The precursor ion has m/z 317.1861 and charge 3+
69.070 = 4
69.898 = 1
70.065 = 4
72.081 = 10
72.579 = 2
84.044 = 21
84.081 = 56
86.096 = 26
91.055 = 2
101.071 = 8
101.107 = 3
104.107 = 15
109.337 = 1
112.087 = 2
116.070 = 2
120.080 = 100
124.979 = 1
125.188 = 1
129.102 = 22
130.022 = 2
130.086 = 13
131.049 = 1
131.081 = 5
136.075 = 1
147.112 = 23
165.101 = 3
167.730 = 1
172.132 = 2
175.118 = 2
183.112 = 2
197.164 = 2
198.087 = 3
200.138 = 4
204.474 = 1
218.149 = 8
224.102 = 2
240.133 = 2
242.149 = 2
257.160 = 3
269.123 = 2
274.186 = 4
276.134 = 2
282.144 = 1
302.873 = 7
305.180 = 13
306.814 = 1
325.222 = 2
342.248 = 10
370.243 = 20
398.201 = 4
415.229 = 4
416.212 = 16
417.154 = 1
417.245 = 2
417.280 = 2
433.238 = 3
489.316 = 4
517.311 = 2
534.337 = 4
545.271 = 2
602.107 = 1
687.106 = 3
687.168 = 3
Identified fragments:
ion	m/z
y1	147.11
y2	218.15
y3	305.18
y4	433.24
b2	200.14
b3	257.16
b4	370.24
b5	517.31
y1-H2O	129.10
y1-NH3	130.09
y4-H2O	415.23
y4-NH3	416.21
y5-NH3++	282.14
b2-NH3	183.11
b3-NH3	240.13
b3-H2O++	120.08
a1	101.11
a4	342.25
a5	489.32
internal AGI	242.15
internal FQ	276.13
immonium Q-NH3	84.04
immonium K-NH3	84.08
immonium L/I	86.10
immonium Q	101.07
ID: KAGIFQSAK (confident, 99%)
Mods: none
Mass error: -2.9 ppm
Cleavages seen: 7 of 8
Organism: Mus musculus
Measured neutral mass: 948.536 Da
Residues whose order the peaks leave open: K1-A2

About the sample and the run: The origin of the sample is Mus musculus. Protein digestion was performed with trypsin. Tandem mass spectra were obtained on Q Exactive by means of HCD fragmentation.